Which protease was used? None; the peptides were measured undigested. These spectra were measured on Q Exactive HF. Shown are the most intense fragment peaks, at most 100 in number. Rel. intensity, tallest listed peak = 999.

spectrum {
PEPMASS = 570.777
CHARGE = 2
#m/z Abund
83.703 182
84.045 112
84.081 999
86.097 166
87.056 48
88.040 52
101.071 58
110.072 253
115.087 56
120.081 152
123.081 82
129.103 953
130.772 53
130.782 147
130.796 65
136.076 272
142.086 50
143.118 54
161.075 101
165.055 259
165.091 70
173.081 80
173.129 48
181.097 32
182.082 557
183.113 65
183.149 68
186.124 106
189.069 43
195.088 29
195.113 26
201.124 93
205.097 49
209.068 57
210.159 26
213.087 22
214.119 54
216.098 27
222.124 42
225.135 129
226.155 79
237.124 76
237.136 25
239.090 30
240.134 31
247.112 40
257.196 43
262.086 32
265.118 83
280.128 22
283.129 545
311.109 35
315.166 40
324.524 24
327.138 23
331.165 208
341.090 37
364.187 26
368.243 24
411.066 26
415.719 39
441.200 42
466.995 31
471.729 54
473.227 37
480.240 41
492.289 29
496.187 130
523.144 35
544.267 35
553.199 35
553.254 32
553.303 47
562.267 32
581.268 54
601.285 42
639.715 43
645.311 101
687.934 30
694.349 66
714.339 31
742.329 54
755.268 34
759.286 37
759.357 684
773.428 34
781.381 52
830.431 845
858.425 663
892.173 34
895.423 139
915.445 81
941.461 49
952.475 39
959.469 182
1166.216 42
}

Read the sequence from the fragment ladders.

Precursor record: m/z 570.777 | charge 2+ | neutral mass 1139.539 Da.

y ions, from the C-terminus, starting at water plus a proton (19.018):
y1 182.082: +163.064 = Y
y2 283.129: +101.047 = T
y? 952.475: +669.346 = residues not identified by this step
Between the last y ion and the whole peptide (MH+): 188.07 = a gap that could be G + M, or S + T

b-ion series, N-terminus onward, starting at 1.007 (a proton):
b2 189.069: +188.062 = a gap that could be G + M, or S + T
b4 473.227: +284.158 = a gap that could be Q + R
b5 544.267: +71.040 = A
b6 645.311: +101.044 = T
b7 759.357: +114.046 = N
b8 858.425: +99.068 = V
b9 959.469: +101.044 = T
Remaining mass between the last b ion and MH+ - H2O: 163.07 = Y

Putting the steps together: [188.062][284.158]ATNVTY. This is not a full sequence.

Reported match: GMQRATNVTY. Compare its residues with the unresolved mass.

188.062 = GM (calculated 188.062)
284.158 = QR (calculated 284.160)
The peptide's calculated mass is 1139.539 Da.

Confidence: very high, 99%
Peak identities: y1 182.082, y2 283.129, y8 952.475, b2 189.069, b4 473.227, b5 544.267, b6 645.311, b7 759.357, b8 858.425, b9 959.469, b9++ 480.240, y2-H2O 265.118, y3-H2O 364.187, b7-NH3 742.329, b9-H2O 941.461, b9-NH3++ 471.729, a2 161.075, a8 830.431, parent-NH3++ 562.267, int(TNV) 315.166, Imm-Q-NH3 84.045, Imm-N 87.056, Imm-Q 101.071, Imm-Y 136.076